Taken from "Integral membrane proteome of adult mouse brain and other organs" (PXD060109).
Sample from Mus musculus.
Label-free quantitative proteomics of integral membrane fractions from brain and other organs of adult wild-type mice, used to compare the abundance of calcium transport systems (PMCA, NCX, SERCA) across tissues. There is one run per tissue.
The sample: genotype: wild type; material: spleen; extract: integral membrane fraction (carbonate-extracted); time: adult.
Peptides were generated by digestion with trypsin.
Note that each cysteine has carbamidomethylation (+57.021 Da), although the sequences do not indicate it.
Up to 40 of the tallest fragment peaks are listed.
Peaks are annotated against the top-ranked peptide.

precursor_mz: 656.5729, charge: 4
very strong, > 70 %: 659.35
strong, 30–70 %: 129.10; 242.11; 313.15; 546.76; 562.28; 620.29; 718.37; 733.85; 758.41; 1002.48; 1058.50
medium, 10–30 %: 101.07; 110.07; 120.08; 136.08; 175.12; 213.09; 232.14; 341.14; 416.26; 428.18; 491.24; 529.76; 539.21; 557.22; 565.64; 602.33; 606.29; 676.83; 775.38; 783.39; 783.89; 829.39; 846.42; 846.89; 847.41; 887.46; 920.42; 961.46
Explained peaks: [(175.12, "y1 +R"), (491.24, "y4 +GMQ"), (562.28, "y5 +A"), (718.37, "y7 +GV"), (846.42, "y8 +Q"), (961.46, "y9 +D"), (1058.50, "y10 +P"), (529.76, "y10++"), (775.38, "b7"), (546.76, "b10++ +STE"), (620.29, "b11++ +F"), (676.83, "b12++ +L"), (733.85, "b13++ +N"), (783.39, "b14++ +V"), (829.39, "y8-NH3"), (213.09, "int(PD)"), (341.14, "int(PDQ)"), (101.07, "Imm-Q"), (110.07, "Imm-H"), (120.08, "Imm-F"), (783.89, "b14++ 13C")]
Ranked matches:
* ARPPSEHSTEFLNVPDQGVAGMQR, probability 99%
Molecular formula: C111H175N35O37S; Theoretical neutral mass: 2622.2609 Da; Matched intensity: 53%; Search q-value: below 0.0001; Protein match: Unconventional myosin-If (Myo1f, P70248); Location: 999-1022; Species: Mus musculus